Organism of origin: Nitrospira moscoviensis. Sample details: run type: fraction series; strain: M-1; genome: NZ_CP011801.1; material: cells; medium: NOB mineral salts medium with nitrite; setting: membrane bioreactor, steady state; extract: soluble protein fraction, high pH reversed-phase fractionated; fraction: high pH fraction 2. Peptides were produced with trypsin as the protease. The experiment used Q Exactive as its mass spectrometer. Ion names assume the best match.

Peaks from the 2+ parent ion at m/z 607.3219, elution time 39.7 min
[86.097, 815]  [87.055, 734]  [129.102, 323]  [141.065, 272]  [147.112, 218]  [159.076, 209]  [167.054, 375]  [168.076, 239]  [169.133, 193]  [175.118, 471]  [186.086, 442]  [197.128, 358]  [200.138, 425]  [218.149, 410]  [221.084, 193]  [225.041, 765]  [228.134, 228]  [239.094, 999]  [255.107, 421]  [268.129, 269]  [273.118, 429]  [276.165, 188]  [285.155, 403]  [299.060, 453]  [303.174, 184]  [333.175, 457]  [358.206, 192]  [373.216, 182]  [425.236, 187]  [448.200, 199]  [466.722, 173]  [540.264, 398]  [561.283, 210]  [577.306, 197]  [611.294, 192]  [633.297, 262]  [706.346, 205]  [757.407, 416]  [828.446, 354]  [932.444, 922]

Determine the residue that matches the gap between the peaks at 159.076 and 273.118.
Between the peaks lies a gap of 114.042, matching asparagine (N), for which the residue mass is 114.043.

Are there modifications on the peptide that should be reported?
Yes. Mods: deamidation on N10.

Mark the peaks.
y1 +K = 147.11; y2 +A = 218.15; y3 +N[Deamidated] = 333.18; y4 +D = 448.20; y5 +L = 561.28; y7 +PV = 757.41; y8 +A = 828.45; b2 +GT = 159.08; b3 +N = 273.12; y1-18 = 129.10; y2-18 = 200.14; b2-18 = 141.07; b3-18 = 255.11; internal PVLD = 425.24; internal PVLDN[Deamidated] = 540.26; immonium L/I = 86.10; immonium N = 87.06

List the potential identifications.
GTNIAPVLDN[Deamidated]AK
Probability correct: 99%
Not ruled out: n/a